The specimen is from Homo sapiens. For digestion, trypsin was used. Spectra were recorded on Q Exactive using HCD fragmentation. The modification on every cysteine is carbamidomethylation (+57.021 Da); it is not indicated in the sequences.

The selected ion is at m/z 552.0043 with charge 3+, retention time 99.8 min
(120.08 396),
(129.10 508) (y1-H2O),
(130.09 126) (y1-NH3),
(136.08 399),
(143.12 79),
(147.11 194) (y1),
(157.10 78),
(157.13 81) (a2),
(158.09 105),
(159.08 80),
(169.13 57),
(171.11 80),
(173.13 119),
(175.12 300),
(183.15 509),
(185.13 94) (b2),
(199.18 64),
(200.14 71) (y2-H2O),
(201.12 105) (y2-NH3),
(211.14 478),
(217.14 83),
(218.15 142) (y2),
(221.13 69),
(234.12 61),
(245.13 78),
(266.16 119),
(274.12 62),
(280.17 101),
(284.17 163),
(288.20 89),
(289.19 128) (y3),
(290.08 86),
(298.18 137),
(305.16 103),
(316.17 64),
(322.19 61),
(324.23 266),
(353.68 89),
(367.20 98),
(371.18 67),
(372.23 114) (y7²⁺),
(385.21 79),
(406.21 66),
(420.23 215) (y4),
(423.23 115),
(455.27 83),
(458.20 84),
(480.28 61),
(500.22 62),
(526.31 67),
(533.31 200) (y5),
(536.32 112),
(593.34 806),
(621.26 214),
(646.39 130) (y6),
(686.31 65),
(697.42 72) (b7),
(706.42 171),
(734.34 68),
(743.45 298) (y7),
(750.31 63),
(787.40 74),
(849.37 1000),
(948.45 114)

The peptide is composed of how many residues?
The peptide has 16 residues.

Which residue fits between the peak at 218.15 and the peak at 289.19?
Observed difference: 71.04. Matching residue: alanine (A). Residue mass: 71.04.

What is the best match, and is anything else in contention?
{"LAKPLSSLTPLIMAAK": "99%"}

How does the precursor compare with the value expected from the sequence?
Theoretical m/z = 552.0039, thus error = +0.7 ppm.